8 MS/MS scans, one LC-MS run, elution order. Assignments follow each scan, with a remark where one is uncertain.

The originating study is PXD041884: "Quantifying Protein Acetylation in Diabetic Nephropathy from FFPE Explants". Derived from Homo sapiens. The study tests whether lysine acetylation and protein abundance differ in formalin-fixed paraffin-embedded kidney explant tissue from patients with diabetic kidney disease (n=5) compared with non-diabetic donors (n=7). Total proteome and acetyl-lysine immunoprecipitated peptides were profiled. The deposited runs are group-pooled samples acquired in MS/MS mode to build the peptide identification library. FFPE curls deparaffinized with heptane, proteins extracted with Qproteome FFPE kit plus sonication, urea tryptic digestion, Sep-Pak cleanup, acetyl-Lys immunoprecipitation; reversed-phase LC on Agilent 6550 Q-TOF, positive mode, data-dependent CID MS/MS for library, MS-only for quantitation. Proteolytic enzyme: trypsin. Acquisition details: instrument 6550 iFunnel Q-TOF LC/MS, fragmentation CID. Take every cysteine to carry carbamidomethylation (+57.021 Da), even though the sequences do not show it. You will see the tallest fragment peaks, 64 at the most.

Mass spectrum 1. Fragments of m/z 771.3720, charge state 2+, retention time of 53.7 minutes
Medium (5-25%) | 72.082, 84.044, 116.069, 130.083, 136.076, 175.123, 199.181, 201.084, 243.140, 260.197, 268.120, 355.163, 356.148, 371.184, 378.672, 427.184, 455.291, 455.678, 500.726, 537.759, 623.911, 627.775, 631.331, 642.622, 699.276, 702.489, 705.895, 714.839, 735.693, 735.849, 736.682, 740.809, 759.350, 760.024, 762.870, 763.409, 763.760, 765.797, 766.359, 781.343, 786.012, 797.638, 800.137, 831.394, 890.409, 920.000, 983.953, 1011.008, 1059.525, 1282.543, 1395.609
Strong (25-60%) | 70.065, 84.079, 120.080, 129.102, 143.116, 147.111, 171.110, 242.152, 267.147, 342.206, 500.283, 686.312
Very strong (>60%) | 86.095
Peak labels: nothing assigned
Top hit: unknown
Precursor neutral mass: 1540.729 Da

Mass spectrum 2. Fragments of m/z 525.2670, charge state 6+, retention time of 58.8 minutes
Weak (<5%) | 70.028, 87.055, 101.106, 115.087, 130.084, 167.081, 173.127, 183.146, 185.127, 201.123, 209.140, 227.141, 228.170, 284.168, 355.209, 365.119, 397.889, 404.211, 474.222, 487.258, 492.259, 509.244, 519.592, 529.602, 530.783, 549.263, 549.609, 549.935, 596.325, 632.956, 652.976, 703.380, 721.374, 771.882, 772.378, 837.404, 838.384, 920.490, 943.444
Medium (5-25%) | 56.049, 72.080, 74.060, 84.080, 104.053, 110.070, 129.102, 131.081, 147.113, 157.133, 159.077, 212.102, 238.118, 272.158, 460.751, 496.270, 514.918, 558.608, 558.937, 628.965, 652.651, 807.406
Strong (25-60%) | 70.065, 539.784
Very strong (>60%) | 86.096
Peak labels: 70.065 is P immonium, 72.080 is V immonium, 74.060 is y1(2+), 84.080 is K-NH3 immonium, 86.096 is L/I immonium, 87.055 is N immonium, 101.106 is a1, 104.053 is M immonium, 110.070 is H immonium, 129.102 is y1-H2O, 130.084 is y1-NH3, 131.081 is int SA-CO, 147.113 is y1, 157.133 is int AL-CO, 159.077 is int SA, 173.127 is int LS-CO, 185.127 is int AL, 201.123 is int LS, 212.102 is int PN, 228.170 is b2, 272.158 is int ALS, 284.168 is y2, 355.209 is y3, 397.889 is b12(3+), 404.211 is y7(2+), 460.751 is y8(2+), 487.258 is y9-H2O(2+), 492.259 is y4, 496.270 is y9(2+), 514.918 is b15(3+), 530.783 is y10-H2O(2+), 539.784 is y10(2+), 558.608 is b16(3+), 596.325 is b12(2+), 628.965 is b18(3+), 652.651 is b19(3+), 703.380 is b14(2+), 771.882 is b15(2+), 772.378 is b15(2+) 13C, 807.406 is y7, 837.404 is b16(2+), 920.490 is y8
Top hit: KVADALTNAVAHVDDMPNALSALSDLHAHK with a sodium ion in place of a proton (+21.982 Da); the site is not settled
Probability correct: 0.90
Competing matches: none
Source protein: Hemoglobin subunit alpha (HBA1, P69905) | Species: Homo sapiens | Precursor neutral mass: 3145.558 Da

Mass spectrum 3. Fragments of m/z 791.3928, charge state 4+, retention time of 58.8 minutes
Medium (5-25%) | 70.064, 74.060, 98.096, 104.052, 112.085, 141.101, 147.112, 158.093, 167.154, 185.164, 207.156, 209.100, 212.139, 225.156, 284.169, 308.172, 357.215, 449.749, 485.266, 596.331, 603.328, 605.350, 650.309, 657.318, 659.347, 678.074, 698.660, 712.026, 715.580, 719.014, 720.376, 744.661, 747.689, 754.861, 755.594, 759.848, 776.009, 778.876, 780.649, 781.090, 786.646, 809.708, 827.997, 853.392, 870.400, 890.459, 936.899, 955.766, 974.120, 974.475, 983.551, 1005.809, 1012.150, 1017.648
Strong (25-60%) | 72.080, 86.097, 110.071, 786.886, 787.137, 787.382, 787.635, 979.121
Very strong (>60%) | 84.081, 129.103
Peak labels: 70.064 is P immonium, 72.080 is V immonium, 74.060 is y1(2+), 84.081 is K-NH3 immonium, 86.097 is L/I immonium, 104.052 is M immonium, 110.071 is H immonium, 129.103 is y1-H2O, 141.101 is b3-H2O(2+), 147.112 is y1, 284.169 is y2, 308.172 is int VAH, 485.266 is b5, 596.331 is b12(2+), 605.350 is y5, 720.376 is y6, 786.886 is p-H2O(4+), 787.137 is p-NH3(4+), 787.382 is p-NH3(4+) 13C, 787.635 is p-NH3(4+) 13C2, 853.392 is b25(3+), 870.400 is y16-H2O(2+), 936.899 is y17(2+), 979.121 is y28(3+), 983.551 is b10, 1012.150 is y29(3+)
Top hit: KVADALTNAVAHVDDMPNALSALSDLHAHK with a potassium ion in place of a proton (+37.956 Da) (unlocalised)
Probability correct: 0.40
Competing matches: other (0.60)
Precursor neutral mass: 3161.542 Da

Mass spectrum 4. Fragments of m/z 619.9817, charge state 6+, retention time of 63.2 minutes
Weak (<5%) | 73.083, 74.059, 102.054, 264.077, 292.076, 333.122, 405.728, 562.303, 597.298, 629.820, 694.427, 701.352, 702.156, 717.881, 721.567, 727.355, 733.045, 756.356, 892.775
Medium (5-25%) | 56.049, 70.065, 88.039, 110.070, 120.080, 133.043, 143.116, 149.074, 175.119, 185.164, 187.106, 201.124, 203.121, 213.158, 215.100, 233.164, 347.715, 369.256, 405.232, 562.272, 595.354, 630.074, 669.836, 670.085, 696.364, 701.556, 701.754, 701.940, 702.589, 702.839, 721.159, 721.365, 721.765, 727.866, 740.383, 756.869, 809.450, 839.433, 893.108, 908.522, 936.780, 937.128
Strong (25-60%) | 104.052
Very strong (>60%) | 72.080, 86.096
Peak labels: nothing assigned
Top hit: no reliable match
Precursor neutral mass: 3713.847 Da

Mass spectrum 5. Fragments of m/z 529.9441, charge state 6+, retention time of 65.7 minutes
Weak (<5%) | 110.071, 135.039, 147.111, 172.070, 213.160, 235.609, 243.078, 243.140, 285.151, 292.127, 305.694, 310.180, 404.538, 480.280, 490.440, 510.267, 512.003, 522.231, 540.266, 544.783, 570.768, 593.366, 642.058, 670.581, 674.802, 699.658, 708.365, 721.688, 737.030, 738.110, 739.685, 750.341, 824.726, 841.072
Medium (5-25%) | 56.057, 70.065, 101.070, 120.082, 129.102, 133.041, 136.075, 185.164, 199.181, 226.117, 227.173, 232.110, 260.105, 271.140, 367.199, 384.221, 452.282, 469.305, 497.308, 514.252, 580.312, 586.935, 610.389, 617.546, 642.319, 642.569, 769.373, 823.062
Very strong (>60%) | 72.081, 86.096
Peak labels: 70.065 is P immonium, 72.081 is V immonium, 86.096 is L/I immonium, 101.070 is Q immonium, 110.071 is H immonium, 120.082 is F immonium, 129.102 is y1-H2O, 133.041 is C(cam) immonium, 136.075 is Y immonium, 147.111 is y1, 172.070 is int GN, 185.164 is int VL-CO, 199.181 is a2, 213.160 is int VL, 227.173 is b2, 232.110 is int VC-CO, 260.105 is int VC, 271.140 is int GNV, 292.127 is int YQ, 384.221 is int LGNV, 480.280 is b5-NH3, 497.308 is b5, 580.312 is y5, 593.366 is b6-NH3, 610.389 is b6, 708.365 is y6, 769.373 is y20(3+)
Top hit: LLGNVLVCVLAHHFGKEFTPPVQAAYQK, carrying a potassium ion in place of a proton (+37.956 Da) at an undetermined site
Probability correct: 0.40
Competing matches: other (0.60)
Precursor neutral mass: 3173.621 Da

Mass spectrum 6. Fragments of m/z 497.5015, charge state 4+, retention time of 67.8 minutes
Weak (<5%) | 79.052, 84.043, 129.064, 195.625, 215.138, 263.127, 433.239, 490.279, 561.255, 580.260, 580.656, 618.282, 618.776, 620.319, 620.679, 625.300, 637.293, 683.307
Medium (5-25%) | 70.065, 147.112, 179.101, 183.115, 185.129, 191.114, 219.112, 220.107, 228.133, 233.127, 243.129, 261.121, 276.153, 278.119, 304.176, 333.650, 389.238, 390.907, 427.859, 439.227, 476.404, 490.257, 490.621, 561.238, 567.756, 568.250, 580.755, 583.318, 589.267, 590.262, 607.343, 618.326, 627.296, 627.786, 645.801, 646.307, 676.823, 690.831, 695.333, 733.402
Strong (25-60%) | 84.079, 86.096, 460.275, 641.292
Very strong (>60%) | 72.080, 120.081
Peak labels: 72.080 is V immonium, 84.043 is E-H2O immonium, 86.096 is L/I immonium, 120.081 is F immonium, 129.064 is int AG, 147.112 is y1, 185.129 is int AL, 219.112 is int FA, 228.133 is b2, 276.153 is y2, 304.176 is y5(2+), 389.238 is y3, 460.275 is y4, 580.260 is y11-H2O(2+), 580.755 is y11-NH3(2+), 589.267 is y11(2+), 607.343 is y5, 637.293 is y12-NH3(2+), 645.801 is y12(2+), 646.307 is y12(2+) 13C, 695.333 is y13(2+)
Top hit: LNAGEIVIGDGGFVFALEK with a calcium ion in place of two protons (+37.947 Da); the site is not settled
Probability correct: 0.90
Competing matches: none
Source protein: Betaine--homocysteine S-methyltransferase 1 (BHMT, Q93088) | Species: Homo sapiens | Precursor neutral mass: 1985.977 Da

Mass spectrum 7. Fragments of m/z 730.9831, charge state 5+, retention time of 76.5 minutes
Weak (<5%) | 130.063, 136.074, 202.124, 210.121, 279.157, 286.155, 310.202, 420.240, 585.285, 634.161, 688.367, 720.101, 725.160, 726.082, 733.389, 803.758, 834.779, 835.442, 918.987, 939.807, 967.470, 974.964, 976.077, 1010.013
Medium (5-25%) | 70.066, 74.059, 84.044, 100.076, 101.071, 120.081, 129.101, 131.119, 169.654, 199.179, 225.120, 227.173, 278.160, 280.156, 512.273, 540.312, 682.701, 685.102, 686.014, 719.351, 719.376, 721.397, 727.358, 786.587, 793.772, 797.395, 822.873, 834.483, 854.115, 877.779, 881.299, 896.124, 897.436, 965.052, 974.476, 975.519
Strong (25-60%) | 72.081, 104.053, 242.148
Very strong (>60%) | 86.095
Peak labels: nothing assigned
Top hit: no peptide assigned
Precursor neutral mass: 3649.879 Da

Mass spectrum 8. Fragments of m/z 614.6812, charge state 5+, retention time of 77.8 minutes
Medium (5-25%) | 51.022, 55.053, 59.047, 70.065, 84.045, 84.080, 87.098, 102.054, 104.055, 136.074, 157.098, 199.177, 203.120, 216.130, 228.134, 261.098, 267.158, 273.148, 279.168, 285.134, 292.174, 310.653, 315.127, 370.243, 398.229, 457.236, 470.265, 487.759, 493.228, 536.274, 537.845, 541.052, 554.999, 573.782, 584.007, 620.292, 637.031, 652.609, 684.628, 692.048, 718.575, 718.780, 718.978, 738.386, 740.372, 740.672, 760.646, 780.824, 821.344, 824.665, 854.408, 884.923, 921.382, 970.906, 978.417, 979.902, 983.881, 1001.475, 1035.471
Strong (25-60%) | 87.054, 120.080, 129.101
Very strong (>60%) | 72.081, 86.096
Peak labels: nothing assigned
Top hit: no confident match
Precursor neutral mass: 3068.370 Da